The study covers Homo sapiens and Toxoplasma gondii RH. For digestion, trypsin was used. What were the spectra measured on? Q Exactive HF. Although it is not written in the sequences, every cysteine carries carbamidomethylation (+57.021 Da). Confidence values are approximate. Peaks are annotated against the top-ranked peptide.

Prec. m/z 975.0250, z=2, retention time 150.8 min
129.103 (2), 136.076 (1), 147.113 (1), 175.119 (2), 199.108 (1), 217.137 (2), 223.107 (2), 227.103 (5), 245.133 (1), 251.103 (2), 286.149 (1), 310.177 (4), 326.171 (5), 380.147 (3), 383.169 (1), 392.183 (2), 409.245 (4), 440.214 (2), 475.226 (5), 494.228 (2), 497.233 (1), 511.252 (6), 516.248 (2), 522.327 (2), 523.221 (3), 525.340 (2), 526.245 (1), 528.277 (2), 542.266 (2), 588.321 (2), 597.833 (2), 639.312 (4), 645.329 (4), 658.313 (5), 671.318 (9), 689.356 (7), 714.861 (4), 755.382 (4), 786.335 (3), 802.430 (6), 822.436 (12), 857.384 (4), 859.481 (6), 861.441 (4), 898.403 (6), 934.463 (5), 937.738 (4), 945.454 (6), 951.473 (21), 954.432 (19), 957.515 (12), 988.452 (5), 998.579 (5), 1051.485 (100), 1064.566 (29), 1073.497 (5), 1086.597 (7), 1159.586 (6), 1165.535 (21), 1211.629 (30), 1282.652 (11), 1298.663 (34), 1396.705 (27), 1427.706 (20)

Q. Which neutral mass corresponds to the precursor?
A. With 1.00728 as the proton mass, (m/z − 1.00728) × 2 = 1948.035 Da.

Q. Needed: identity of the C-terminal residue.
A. Lysine, symbol K.

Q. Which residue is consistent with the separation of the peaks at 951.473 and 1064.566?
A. It works out to 113.093, which fits leucine or isoleucine (L/I) (residue mass 113.084).

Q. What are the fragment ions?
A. 147.113 y1 +K, 310.177 y2 +Y, 409.245 y3 +V, 522.327 y4 +I, 822.436 y7 +GNE, 951.473 y8 +E, 1064.566 y9 +I, 1211.629 y10 +F, 1282.652 y11 +A, 1396.705 y12 +N, 861.441 y15²⁺ +PEV, 998.579 b9, 1298.663 b12 +EGN, 1427.706 b13 +E, 129.103 y1-H2O, 934.463 y8-NH3, 199.108 int PE-CO, 227.103 int PE, 326.171 int VPE, 440.214 int PEVN, 511.252 int PEVNA, 136.076 immonium Y

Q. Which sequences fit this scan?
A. KVPEVNAFIEGNEIVYK
Confidence: 0.99

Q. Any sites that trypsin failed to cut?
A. Missed cleavage count: 1; located after K1.